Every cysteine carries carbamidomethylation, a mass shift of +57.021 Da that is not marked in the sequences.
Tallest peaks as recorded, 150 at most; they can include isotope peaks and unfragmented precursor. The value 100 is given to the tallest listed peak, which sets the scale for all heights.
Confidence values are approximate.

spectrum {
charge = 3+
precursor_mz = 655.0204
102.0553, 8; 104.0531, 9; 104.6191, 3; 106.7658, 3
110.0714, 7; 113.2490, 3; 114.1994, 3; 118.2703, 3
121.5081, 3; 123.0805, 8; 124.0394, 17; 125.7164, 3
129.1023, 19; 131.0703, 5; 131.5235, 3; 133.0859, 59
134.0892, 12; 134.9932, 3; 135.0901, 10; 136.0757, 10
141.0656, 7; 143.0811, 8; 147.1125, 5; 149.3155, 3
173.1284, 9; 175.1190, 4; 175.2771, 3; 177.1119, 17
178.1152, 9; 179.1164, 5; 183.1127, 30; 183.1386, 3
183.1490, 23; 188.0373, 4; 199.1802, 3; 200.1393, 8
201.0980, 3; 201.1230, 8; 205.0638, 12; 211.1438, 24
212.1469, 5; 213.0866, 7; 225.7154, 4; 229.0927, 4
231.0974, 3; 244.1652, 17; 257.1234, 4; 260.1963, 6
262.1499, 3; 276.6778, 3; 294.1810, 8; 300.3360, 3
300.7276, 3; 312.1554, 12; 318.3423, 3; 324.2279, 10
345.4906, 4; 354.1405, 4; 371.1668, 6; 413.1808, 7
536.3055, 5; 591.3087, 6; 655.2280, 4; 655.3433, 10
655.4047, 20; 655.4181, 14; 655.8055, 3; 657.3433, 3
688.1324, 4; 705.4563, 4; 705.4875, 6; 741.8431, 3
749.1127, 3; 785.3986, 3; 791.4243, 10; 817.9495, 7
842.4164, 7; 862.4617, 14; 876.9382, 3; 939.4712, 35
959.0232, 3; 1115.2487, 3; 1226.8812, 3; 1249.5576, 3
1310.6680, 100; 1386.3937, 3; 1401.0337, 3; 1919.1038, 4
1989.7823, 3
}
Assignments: 175.12 = y1 +R, 262.15 = y2 +S, 591.31 = y5 +SIE, 791.42 = y7 +TV, 862.46 = y8 +A, 1310.67 = y12, 201.12 = b2 +VT, 183.11 = b2-H2O, 312.16 = b3-H2O, 173.13 = a2, 324.23 = internal-PIL, 536.31 = internal-PILPD, 102.06 = E immonium, 110.07 = H immonium
Possible identities:
#1 VTEPILPDVHATVSIESR (fairly high, 90%)
Molecular formula: C86H143N23O29; Precursor mass error: -1.4 ppm; Cleavages seen: 7 of 17; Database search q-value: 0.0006; Source protein: Bifunctional arginine dihydrolase/ornithine cyclodeaminase ArgZ (argZ, P74535); Position in protein: 269-286; Precursor neutral mass: 1962.039 Da; Residues the ladder does not order: V1-T2, E3-L6, P7-H10, T12-V13, S14-E16

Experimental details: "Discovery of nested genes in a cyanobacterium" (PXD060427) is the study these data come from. The sample was prepared from Synechocystis sp. PCC 6803. The sample: strain: PCC 6803; material: cells; genotype: wild type with plasmid pVZ322S expressing Slr1079-3xFLAG; treatment: bait: Slr1079-3xFLAG; time: 24 h after rhamnose induction; medium: CD medium (high-density cultivation); extract: anti-FLAG co-immunoprecipitation eluate. The digesting enzyme was trypsin. MS instrument: Q Exactive HF. Fragment m/z values are singly charged equivalents where a charge could be assigned, and as recorded otherwise.